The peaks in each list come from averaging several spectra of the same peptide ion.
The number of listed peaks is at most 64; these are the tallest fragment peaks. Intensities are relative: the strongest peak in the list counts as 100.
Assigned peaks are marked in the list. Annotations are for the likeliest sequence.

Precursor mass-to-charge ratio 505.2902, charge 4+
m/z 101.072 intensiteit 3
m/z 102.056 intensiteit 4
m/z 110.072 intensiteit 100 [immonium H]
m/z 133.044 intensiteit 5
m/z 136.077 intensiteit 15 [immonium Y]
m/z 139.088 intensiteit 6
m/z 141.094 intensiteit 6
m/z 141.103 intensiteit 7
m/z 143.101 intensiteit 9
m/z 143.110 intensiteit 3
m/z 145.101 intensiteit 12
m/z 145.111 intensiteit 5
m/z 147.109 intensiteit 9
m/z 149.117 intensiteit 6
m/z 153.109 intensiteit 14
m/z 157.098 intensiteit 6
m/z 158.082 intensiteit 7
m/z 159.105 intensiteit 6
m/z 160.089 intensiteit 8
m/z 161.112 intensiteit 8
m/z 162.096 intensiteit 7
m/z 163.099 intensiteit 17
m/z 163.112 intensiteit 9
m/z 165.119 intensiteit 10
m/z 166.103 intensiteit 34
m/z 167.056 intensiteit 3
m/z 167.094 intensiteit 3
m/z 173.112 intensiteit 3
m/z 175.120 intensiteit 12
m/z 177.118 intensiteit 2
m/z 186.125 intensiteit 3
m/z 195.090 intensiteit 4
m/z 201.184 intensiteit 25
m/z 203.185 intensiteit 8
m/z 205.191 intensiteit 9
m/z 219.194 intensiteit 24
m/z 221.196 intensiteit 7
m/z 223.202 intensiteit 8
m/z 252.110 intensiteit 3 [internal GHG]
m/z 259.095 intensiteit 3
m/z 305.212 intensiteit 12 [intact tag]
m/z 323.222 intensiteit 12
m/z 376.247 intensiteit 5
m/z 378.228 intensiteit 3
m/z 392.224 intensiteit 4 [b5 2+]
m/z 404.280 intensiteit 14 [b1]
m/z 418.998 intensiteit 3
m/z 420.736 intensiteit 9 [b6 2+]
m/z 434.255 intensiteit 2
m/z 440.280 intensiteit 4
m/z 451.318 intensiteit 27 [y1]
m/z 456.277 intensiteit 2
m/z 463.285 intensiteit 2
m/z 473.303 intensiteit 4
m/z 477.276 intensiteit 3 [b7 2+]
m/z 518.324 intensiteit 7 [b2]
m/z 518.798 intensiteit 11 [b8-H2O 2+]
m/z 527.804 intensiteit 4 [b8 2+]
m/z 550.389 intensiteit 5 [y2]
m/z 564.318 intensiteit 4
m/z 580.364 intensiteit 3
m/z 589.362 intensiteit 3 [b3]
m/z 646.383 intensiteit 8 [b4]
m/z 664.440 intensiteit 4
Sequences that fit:
#1 (+304.21)-VNAGHGLTYHNVK(+304.21) - very strong
Modifications: an iTRAQ 8-plex tag on the N-terminus and an iTRAQ 8-plex tag on K13; Chemical formula: C76[13C]14H144N26[15N]2O24; Share of listed intensity explained: 38%; Protein match: Pyridoxine 5'-phosphate synthase (pdxJ, P0A794); Location: 189-201; Species: Escherichia coli

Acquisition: The sample is from Escherichia coli. MS2 fragmentation method: HCD.